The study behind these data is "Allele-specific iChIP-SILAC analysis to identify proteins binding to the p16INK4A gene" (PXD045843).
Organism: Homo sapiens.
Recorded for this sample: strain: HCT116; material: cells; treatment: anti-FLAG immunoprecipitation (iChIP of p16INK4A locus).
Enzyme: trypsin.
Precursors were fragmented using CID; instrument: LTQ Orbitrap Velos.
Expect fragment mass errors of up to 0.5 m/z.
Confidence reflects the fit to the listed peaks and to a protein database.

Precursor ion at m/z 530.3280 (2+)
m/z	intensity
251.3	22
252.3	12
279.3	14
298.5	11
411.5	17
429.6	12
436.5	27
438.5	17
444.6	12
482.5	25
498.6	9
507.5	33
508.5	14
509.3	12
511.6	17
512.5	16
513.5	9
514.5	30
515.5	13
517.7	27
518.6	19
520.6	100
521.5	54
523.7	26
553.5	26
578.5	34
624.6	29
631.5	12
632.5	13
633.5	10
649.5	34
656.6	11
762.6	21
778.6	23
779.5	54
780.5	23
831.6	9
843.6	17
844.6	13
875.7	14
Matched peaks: [(298.5, "b3"), (411.5, "b4"), (436.5, "y4"), (438.5, "y9(2+)"), (482.5, "b5"), (507.5, "y5"), (508.5, "y5 13C"), (553.5, "b6"), (578.5, "y6"), (624.6, "b7"), (631.5, "y7-H2O"), (632.5, "y7-NH3"), (649.5, "y7"), (762.6, "y8"), (778.6, "b9"), (875.7, "y9")]
Assignment: AIILAAAPGEK(+6.02) 0.99
Mods: a heavy SILAC label on K11 | Bonds covered: 7 of 10 | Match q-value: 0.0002 | Organism: Homo sapiens | Measured neutral mass: 1058.641 Da | Order not fixed by the main ion series: A1-I2, P8-G9, E10-K11